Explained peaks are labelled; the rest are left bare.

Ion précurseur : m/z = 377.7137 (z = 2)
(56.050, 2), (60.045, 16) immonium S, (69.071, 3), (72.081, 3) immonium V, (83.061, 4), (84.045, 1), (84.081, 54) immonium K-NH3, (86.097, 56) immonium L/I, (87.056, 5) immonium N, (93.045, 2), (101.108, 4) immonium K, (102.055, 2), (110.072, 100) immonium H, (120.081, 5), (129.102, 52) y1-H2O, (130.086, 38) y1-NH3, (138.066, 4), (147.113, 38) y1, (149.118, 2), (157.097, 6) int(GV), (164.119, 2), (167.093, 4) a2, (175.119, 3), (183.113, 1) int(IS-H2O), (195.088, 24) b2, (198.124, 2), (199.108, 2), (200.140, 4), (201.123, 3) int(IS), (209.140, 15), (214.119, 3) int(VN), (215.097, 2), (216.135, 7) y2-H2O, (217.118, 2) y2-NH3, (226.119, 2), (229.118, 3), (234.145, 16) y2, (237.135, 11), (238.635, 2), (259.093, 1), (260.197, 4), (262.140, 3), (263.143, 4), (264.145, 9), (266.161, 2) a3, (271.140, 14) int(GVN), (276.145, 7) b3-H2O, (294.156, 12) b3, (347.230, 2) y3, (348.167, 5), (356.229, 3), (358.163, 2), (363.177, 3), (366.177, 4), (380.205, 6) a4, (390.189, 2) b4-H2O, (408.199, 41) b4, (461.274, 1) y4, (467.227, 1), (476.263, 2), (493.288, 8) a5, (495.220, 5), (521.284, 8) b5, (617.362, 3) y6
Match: HGVNISK
Est. probability: 99%
Next best: none in contention
Elemental formula: C32H55N11O10 | Bonds covered: 6 of 6 | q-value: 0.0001 | Order not shown by the fragments: none

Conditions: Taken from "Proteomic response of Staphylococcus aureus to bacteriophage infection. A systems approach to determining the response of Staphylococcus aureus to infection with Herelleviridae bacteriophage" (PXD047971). Taxonomy: Staphylococcus aureus. Sample details: strain: SA191REV (sequence type 239); material: cells; medium: LB. The proteins were cleaved with trypsin. Run on Q Exactive HF.